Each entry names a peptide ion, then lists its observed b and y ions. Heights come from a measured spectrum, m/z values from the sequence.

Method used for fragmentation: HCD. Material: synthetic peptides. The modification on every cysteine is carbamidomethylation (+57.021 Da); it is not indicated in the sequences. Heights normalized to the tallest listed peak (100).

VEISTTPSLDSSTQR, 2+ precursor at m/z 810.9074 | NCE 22
```text
175.119 | 1 (y1)
229.118 | 20 (b2)
303.178 | 1 (y2)
342.202 | 11 (b3)
404.225 | 1 (y3)
429.234 | 6 (b4)
491.257 | 2 (y4)
495.746 | 4 (y9(2+))
530.282 | 3 (b5)
546.270 | 2 (y10(2+))
578.289 | 5 (y5)
596.794 | 1 (y11(2+))
631.330 | 13 (b6)
640.310 | 3 (y12(2+))
693.316 | 6 (y6)
696.852 | 23 (y13(2+))
728.383 | 1 (b7)
761.373 | 1 (y14(2+))
806.400 | 2 (y7)
815.415 | 2 (b8)
893.432 | 3 (y8)
928.499 | 1 (b9)
990.485 | 100 (y9)
1043.526 | 1 (b10)
1091.533 | 20 (y10)
1130.558 | 1 (b11)
1192.580 | 10 (y11)
1217.590 | 1 (b12)
1279.612 | 17 (y12)
1318.637 | 1 (b13)
1392.697 | 4 (y13)
1446.696 | 1 (b14)
```

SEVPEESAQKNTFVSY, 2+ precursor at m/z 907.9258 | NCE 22
```text
182.081 | 10 (y1)
217.082 | 65 (b2)
269.113 | 51 (y2)
316.150 | 28 (b3)
368.182 | 16 (y3)
413.203 | 2 (b4)
515.250 | 5 (y4)
529.269 | 1 (y9(2+))
542.246 | 3 (b5)
543.259 | 1 (b10(2+))
600.281 | 1 (b11(2+))
616.298 | 20 (y5)
637.307 | 2 (y11(2+))
650.804 | 18 (b12(2+))
671.288 | 7 (b6)
701.828 | 6 (y12(2+))
724.339 | 24 (b13(2+))
730.341 | 1 (y6)
750.354 | 100 (y13(2+))
758.320 | 5 (b7)
773.873 | 17 (b14(2+))
799.888 | 16 (y14(2+))
817.389 | 7 (b15(2+))
829.357 | 4 (b8)
858.436 | 10 (y7)
957.416 | 6 (b9)
986.494 | 6 (y8)
1057.531 | 5 (y9)
1085.511 | 2 (b10)
1144.563 | 9 (y10)
1199.554 | 3 (b11)
1273.606 | 5 (y11)
1300.602 | 8 (b12)
1402.649 | 3 (y12)
1447.670 | 13 (b13)
1499.701 | 24 (y13)
1546.738 | 8 (b14)
1598.770 | 1 (y14)
```

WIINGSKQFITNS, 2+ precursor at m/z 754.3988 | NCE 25
```text
220.093 | 39 (y2)
300.171 | 100 (b2)
321.140 | 48 (y3)
413.255 | 23 (b3)
701.878 | 21 (b12(2+))
981.500 | 17 (y9)
1074.573 | 26 (b9)
1095.543 | 36 (y10)
1187.657 | 40 (b10)
1208.627 | 56 (y11)
1288.705 | 16 (b11)
```

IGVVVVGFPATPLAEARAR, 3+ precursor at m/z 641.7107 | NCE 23
```text
171.113 | 2 (b2)
270.181 | 16 (b3)
369.250 | 20 (b4)
442.259 | 1 (y8(2+))
468.318 | 23 (b5)
473.294 | 1 (y4)
528.301 | 1 (y10(2+))
567.386 | 13 (b6)
576.828 | 20 (y11(2+))
624.408 | 3 (b7)
650.362 | 17 (y12(2+))
678.873 | 100 (y13(2+))
728.407 | 79 (y14(2+))
771.476 | 2 (b8)
777.941 | 60 (y15(2+))
827.475 | 22 (y16(2+))
877.010 | 1 (y17(2+))
905.520 | 4 (y18(2+))
```

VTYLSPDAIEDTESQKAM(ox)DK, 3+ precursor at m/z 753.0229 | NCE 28
```text
147.113 | 3 (y1)
201.123 | 28 (b2)
262.140 | 2 (y2)
364.187 | 22 (b3)
409.175 | 3 (y3)
477.271 | 6 (b4)
480.212 | 6 (y4)
527.248 | 3 (y9(2+))
564.303 | 4 (b5)
608.307 | 3 (y5)
649.282 | 2 (y11(2+))
705.824 | 5 (y12(2+))
736.366 | 1 (y6)
741.343 | 10 (y13(2+))
798.857 | 11 (y14(2+))
823.398 | 6 (y7)
847.383 | 92 (y15(2+))
890.899 | 100 (y16(2+))
947.441 | 37 (y17(2+))
952.440 | 4 (y8)
960.504 | 7 (b9)
998.464 | 17 (b18(2+))
1028.973 | 39 (y18(2+))
1053.488 | 8 (y9)
1079.496 | 7 (y19(2+))
1168.515 | 6 (y10)
1297.558 | 10 (y11)
1410.642 | 3 (y12)
```

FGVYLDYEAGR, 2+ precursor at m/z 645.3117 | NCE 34
```text
175.119 | 9 (y1)
205.097 | 65 (b2)
232.140 | 5 (y2)
303.178 | 23 (y3)
304.166 | 36 (b3)
412.201 | 1 (y7(2+))
432.220 | 12 (y4)
467.229 | 4 (b4)
493.733 | 1 (y8(2+))
580.313 | 1 (b5)
595.283 | 72 (y5)
695.340 | 1 (b6)
710.310 | 85 (y6)
823.394 | 86 (y7)
986.458 | 100 (y8)
987.446 | 43 (b8)
1085.526 | 9 (y9)
1142.548 | 18 (y10)
```

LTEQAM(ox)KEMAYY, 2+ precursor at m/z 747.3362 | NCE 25
```text
182.081 | 28 (y1)
215.139 | 12 (b2)
344.182 | 4 (b3)
345.145 | 85 (y2)
416.182 | 6 (y3)
472.240 | 9 (b4)
474.229 | 17 (b8(2+))
476.201 | 2 (y7(2+))
539.749 | 16 (b9(2+))
543.277 | 17 (b5)
547.222 | 3 (y4)
575.268 | 34 (b10(2+))
640.270 | 3 (y10(2+))
656.799 | 17 (b11(2+))
690.313 | 15 (b6)
690.794 | 1 (y11(2+))
804.360 | 9 (y6)
818.408 | 3 (b7)
947.450 | 16 (b8)
951.395 | 11 (y7)
1022.432 | 18 (y8)
1078.491 | 26 (b9)
1149.528 | 100 (b10)
1279.533 | 9 (y10)
1312.591 | 13 (b11)
1380.581 | 2 (y11)
```

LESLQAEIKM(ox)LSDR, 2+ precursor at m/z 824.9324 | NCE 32
```text
175.119 | 58 (y1)
243.134 | 64 (b2)
290.146 | 4 (y2)
330.166 | 87 (b3)
377.178 | 20 (y3)
443.250 | 13 (b4)
490.262 | 28 (y4)
539.782 | 13 (y9(2+))
571.309 | 17 (b5)
603.811 | 19 (y10(2+))
637.297 | 28 (y5)
642.346 | 14 (b6)
660.353 | 24 (y11(2+))
703.869 | 74 (y12(2+))
765.392 | 56 (y6)
768.390 | 26 (y13(2+))
771.388 | 19 (b7)
878.476 | 44 (y7)
884.472 | 12 (b8)
1007.519 | 61 (y8)
1078.556 | 100 (y9)
1206.615 | 52 (y10)
1319.699 | 6 (y11)
1406.731 | 19 (y12)
```

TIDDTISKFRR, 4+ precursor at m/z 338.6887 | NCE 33
```text
175.119 | 100 (y1)
215.139 | 18 (b2)
347.211 | 71 (y5(2+))
403.753 | 39 (y6(2+))
454.277 | 28 (y7(2+))
478.288 | 6 (y3)
511.791 | 19 (y8(2+))
569.304 | 11 (y9(2+))
693.415 | 14 (y5)
```

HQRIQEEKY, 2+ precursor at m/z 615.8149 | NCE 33
```text
310.176 | 16 (y2)
396.709 | 20 (b6(2+))
422.226 | 17 (b3)
461.230 | 32 (b7(2+))
525.278 | 100 (b8(2+))
663.369 | 20 (b5)
792.411 | 26 (b6)
921.454 | 63 (b7)
1093.564 | 18 (y8)
```